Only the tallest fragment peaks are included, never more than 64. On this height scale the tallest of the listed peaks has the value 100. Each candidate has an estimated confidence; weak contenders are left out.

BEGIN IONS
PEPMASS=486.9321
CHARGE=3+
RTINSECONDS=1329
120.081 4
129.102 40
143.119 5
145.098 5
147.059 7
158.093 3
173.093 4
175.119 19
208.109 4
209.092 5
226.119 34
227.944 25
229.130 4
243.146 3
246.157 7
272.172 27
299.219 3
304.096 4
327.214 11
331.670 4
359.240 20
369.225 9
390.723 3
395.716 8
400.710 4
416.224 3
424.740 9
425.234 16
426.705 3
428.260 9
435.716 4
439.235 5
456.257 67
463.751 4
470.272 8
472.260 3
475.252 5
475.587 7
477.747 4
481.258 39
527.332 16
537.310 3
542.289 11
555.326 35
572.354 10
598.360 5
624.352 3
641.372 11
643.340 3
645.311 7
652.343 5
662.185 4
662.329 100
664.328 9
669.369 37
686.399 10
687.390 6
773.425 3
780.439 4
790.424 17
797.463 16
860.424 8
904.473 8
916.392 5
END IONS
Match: RGLEVNKC(cam)E(me)IAR
Conf.: 90%
Monoisotopic mass: 1457.7773 Da | Error: -1.9 ppm | Explained intensity: 59% | Precursor neutral mass: 1457.774 Da | Order not fixed by the main ion series: R1-L3, C8-E9
Peak labels: 175.119 = y1, 246.157 = y2, 359.240 = y3, 662.329 = y5, 331.670 = y5++, 790.424 = y6, 395.716 = y6++, 904.473 = y7, 327.214 = b3, 456.257 = b4, 555.326 = b5, 669.369 = b6, 797.463 = b7, 158.093 = y1-NH3, 229.130 = y2-NH3, 439.235 = b4-NH3, 537.310 = b5-H2O, 652.343 = b6-NH3, 780.439 = b7-NH3, 390.723 = b7-NH3++, 299.219 = a3, 428.260 = a4, 527.332 = a5, 641.372 = a6, 481.258 = prec-NH3+++, 243.146 = internal NK, 304.096 = internal C(cam)E(me)

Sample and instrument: Species in the dataset: Mus musculus and Heterocephalus glaber. Conditions of this sample: extract: in-gel tryptic digest. The proteins were cleaved with trypsin. Acquisition details: instrument Orbitrap Exploris 480, fragmentation HCD.